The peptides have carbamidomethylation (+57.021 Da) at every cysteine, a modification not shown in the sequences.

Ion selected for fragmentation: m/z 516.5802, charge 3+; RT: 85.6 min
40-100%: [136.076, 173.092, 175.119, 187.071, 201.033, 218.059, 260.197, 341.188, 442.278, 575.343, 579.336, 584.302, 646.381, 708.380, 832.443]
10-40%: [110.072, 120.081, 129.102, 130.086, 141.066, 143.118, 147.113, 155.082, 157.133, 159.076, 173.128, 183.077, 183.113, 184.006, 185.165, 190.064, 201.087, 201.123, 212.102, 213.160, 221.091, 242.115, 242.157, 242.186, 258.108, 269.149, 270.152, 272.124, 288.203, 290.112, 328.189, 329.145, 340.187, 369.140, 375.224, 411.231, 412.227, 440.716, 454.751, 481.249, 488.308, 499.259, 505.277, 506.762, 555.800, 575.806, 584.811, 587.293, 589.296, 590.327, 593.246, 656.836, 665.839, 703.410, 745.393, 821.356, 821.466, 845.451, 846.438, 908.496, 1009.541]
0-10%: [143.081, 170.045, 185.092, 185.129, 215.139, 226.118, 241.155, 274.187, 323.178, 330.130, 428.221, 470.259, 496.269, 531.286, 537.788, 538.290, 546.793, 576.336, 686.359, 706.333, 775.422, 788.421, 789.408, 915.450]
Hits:
1. GCYGTTSLEHPAVR (moderate, 65%)
2. GCYGTTSIEHPAVR (very low, 35%)
These differ only by I and L, which have the same mass.
Fragment ions under the best match: imm H 110.07, imm Y 136.08, y1 175.12, a2 190.06, b2 218.06, y2 274.19, y7++ 411.23, y4 442.28, y8++ 454.75, y9-H2O++ 496.27, y9++ 505.28, y10-H2O++ 546.79, y10++ 555.80, y5 579.34, y12-H2O++ 656.84, y12++ 665.84, y6 708.38, y7 821.47, y8 908.50, y9 1009.54

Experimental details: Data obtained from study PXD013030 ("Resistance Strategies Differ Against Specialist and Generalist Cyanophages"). Sample conditions: organism: Synechococcus; treatment: cyanophage infection. Enzyme used for proteolysis: trypsin. For these measurements the instrument was Q Exactive and fragmentation was done by HCD.